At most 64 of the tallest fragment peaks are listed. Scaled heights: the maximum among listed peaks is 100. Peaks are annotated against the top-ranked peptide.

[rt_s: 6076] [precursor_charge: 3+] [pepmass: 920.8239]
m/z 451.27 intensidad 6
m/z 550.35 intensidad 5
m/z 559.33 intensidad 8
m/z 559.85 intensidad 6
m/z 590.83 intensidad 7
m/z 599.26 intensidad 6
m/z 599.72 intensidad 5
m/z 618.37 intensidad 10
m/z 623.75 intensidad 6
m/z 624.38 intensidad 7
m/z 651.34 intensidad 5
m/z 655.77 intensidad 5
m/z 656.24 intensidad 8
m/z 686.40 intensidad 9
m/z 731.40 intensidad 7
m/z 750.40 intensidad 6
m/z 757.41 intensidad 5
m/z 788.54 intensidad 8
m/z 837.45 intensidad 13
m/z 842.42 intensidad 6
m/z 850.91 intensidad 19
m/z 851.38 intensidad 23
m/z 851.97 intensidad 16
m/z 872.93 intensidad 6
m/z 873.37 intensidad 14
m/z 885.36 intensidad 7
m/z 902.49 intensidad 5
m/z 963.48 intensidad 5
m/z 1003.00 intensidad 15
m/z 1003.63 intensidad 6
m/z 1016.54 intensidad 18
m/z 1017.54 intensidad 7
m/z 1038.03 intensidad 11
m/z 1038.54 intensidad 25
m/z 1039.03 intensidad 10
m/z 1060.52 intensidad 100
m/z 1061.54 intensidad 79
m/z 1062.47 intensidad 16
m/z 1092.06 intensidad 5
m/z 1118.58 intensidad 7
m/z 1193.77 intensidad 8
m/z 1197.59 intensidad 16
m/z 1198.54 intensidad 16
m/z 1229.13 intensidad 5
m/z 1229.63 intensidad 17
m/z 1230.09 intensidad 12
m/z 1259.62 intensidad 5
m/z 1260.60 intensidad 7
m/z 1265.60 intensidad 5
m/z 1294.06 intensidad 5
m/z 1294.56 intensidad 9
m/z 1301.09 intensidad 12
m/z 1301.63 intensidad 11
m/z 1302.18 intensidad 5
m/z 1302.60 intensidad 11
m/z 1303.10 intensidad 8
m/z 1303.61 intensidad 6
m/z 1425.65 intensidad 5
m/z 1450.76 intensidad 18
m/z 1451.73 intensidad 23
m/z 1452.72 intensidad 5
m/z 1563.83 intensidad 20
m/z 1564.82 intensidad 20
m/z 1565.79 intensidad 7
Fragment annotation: 651.34: y5; 750.40: y6 +V; 963.48: y8 +NV; 1060.52: y9 +P; 1197.59: y10 +H; 599.26: y10++; 656.24: y11++ +L; 1425.65: y12 +D; 873.37: y15++ +TFA; 618.37: b3 +[TMTpro]-ALE; 731.40: b4 +L; 788.54: b5 +G; 1016.54: b7 +LD; 559.33: b8++ +T; 1450.76: b11 +FAD; 1563.83: b12 +L; 851.38: b13++ +H; 1229.63: b20++; 1017.54: b7 M+1; 1061.54: y9 M+1; 1564.82: b12 M+1
Best hit: [TMTpro]-ALELGLDTFADLHPNVVAFEER
Confidence in the match: near certain
Modifications: a TMTpro tag on the N-terminus
Theoretical neutral mass: 2759.4455 Da
Mass error: +1.6 ppm
Cleavages seen: 13 of 21
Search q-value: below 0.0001
Protein's organism: Streptomyces formicae
Neutral mass: 2759.450 Da
Residues whose order the peaks leave open: A1-E3, L6-D7, F9-A10, N15-V16, A18-E20, E21-R22

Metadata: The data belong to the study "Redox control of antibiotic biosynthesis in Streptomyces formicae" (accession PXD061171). The specimen is from Streptomyces formicae. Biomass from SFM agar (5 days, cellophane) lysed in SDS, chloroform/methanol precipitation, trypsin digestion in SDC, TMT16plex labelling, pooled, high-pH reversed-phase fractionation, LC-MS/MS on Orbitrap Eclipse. Sample details: material: whole-cell biomass; medium: SFM agar; time: 5 days growth. Proteolytic enzyme: trypsin. The mass spectrometer used was Orbitrap Eclipse, with CID as the fragmentation method. Fragments were measured at unit resolution, so match them within 0.5 m/z.